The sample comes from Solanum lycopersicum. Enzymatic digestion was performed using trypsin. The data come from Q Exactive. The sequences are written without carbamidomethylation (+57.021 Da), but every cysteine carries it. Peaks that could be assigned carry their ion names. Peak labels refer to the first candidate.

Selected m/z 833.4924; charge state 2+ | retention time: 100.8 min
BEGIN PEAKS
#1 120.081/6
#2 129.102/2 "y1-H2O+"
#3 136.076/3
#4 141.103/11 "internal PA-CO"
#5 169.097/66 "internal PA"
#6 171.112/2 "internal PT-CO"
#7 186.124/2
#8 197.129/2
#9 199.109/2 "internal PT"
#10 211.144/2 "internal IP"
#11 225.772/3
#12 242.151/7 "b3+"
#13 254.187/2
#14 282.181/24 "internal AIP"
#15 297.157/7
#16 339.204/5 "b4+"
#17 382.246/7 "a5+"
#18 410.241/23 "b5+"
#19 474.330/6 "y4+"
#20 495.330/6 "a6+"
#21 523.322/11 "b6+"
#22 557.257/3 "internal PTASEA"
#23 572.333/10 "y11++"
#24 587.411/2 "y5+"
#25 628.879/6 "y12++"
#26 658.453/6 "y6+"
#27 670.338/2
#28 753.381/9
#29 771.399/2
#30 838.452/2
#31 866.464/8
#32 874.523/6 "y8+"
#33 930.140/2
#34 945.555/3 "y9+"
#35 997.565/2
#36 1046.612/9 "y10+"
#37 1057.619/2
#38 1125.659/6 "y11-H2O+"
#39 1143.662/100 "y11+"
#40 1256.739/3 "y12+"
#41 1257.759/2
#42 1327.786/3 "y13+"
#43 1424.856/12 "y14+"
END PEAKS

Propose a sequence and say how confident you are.
GAIPALPTASEALTLLK
Reliability: 99%

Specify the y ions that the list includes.
y4, y5, y6, y8, y9, y10, y11, y12, y13 and y14.

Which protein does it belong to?
Fructokinase-2 (FRK2, Q42896), residues 309 to 325.

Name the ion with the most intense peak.
The peak at m/z 1143.662 comes from y11+, that is, the last 11 residues (PTASEALTLLK), charge 1+.

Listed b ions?
b3, b4, b5 and b6.